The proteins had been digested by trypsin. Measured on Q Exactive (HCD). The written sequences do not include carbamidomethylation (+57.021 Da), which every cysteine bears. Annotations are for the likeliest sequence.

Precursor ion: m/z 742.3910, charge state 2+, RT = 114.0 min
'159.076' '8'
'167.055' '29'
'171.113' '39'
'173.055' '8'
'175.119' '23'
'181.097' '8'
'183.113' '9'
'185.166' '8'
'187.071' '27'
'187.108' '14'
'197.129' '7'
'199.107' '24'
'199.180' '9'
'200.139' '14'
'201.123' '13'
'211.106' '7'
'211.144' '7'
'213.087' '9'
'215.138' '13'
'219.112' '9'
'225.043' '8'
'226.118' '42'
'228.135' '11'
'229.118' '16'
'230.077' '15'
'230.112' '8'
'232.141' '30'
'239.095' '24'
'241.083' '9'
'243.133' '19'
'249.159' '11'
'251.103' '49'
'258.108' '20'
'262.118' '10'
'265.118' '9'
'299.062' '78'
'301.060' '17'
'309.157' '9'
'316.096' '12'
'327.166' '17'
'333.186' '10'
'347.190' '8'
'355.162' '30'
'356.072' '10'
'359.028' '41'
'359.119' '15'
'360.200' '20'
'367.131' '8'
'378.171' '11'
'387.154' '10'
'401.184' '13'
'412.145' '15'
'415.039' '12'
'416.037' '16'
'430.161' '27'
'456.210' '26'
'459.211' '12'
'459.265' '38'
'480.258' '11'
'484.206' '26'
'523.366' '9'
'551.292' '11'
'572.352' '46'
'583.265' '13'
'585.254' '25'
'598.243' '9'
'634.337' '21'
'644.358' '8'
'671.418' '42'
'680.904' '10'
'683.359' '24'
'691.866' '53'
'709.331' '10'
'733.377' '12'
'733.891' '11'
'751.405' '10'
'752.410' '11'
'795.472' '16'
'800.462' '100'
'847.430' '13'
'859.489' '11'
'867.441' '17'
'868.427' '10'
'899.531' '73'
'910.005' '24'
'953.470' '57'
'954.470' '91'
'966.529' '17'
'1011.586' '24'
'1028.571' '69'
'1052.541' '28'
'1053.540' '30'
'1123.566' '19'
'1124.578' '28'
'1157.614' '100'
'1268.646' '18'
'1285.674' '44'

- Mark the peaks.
  175.119 y1 +R, 232.141 y2 +G, 360.200 y3 +Q, 459.265 y4 +V, 572.352 y5 +L, 671.418 y6 +V, 800.462 y7 +E, 899.531 y8 +V, 1028.571 y9 +E, 1157.614 y10 +E, 1285.674 y11 +Q, 691.866 y12(2+) +P, 199.107 b2 +TP, 327.166 b3 +Q, 456.210 b4 +E, 585.254 b5 +E, 1124.578 b10, 1268.646 y11-NH3, 634.337 y11-H2O(2+), 683.359 y12-NH3(2+), 181.097 b2-H2O, 309.157 b3-H2O, 171.113 a2, 200.139 int VQ-CO, 201.123 int EV-CO, 211.106 int EV-H2O, 226.118 int PQ, 228.135 int VQ, 229.118 int EV, 230.112 int QE-CO, 258.108 int QE, 355.162 int PQE, 484.206 int PQEE

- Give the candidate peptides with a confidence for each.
  TPQEEVEVLVQGR (0.99)

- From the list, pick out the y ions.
  y1, y2, y3, y4, y5, y6, y7, y8, y9, y10, y11 and y12.

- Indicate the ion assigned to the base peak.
  The m/z 1157.614 peak is y10, meaning the last 10 residues (EEVEVLVQGR), charge 1+.